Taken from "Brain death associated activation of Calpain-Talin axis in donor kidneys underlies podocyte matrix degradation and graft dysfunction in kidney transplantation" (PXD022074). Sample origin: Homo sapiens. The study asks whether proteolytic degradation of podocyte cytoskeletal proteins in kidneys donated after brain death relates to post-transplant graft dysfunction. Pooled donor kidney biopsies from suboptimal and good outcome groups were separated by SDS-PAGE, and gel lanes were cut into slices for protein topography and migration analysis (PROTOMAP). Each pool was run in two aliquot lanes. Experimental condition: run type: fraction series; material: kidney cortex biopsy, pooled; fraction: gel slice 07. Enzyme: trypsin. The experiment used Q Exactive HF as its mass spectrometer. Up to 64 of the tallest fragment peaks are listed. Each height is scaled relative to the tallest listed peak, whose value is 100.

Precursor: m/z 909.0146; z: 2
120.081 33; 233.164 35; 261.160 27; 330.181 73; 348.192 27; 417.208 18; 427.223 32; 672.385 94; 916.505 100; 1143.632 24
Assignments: 672.39 is y6, 916.51 is y8, 1143.63 is y10, 261.16 is b2, 348.19 is b3, 330.18 is b3-H2O, 233.16 is a2, 120.08 is imm(F)
Likeliest peptide: FLSVVQLNPFPSELVK
Certainty: 0.90
Mods: none
Elemental formula: C87H137N19O23
Calculated mass: 1816.0135 Da
Error: +0.6 ppm
Cleavages seen: 5 of 15
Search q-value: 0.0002
Organism: Homo sapiens
Neutral mass: 1816.015 Da
Residues whose order the peaks leave open: F1-L2, V4-Q6, L7-N8, P9-F10, P11-K16